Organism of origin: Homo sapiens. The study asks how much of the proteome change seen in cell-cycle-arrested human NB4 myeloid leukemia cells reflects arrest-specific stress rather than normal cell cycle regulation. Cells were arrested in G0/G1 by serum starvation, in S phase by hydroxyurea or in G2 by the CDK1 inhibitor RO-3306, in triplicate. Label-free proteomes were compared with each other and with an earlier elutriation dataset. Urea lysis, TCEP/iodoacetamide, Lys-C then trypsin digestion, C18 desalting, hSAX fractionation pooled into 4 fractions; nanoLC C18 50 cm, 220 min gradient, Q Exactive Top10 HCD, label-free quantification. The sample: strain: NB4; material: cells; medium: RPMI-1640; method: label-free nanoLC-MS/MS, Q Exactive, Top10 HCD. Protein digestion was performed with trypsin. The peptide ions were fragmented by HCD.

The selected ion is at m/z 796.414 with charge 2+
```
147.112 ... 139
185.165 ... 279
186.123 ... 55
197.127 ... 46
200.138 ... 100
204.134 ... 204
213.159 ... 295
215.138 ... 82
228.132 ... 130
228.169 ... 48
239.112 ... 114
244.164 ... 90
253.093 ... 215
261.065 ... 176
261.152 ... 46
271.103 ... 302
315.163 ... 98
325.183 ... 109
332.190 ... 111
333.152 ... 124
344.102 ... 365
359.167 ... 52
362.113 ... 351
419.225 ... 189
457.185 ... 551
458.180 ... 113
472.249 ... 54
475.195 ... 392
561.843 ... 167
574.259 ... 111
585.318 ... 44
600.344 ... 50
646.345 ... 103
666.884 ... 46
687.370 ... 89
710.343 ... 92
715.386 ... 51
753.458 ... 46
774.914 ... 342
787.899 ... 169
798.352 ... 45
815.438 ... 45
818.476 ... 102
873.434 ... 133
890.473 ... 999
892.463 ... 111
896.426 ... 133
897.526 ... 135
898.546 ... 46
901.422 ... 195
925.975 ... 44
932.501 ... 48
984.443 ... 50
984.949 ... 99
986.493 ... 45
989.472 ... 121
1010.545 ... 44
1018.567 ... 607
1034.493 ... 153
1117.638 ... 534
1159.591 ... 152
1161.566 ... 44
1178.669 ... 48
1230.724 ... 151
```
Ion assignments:
| m/z | ion |
|---|---|
| 147.11 | y1 |
| 185.17 | int. IV-CO |
| 186.12 | y2-H2O |
| 197.13 | int. TI-H2O |
| 200.14 | int. NL-CO |
| 204.13 | y2 |
| 213.16 | int. IV |
| 215.14 | int. TI |
| 228.13 | int. NL |
| 228.17 | int. VK |
| 261.07 | b2 |
| 315.16 | y3-NH3 |
| 332.19 | y3 |
| 344.10 | b3-H2O |
| 362.11 | b3 |
| 419.23 | y4 |
| 457.19 | b4-H2O |
| 475.20 | b4 |
| 574.26 | b5 |
| 646.35 | y6 |
| 787.90 | prec-NH3 2+ |
| 873.43 | y8-NH3 |
| 890.47 | y8 |
| 1018.57 | y9 |
| 1117.64 | y10 |
| 1230.72 | y11 |
Possible sequences:
1) [Carbamyl]-GC[Carbamidomethyl]TIVKPFNLSQGK, probability 0.99
Theoretical neutral mass: 1590.8188 Da
Protein's organism: Homo sapiens
Residues whose order the peaks leave open: G1-C2, P7-F8, N9-L10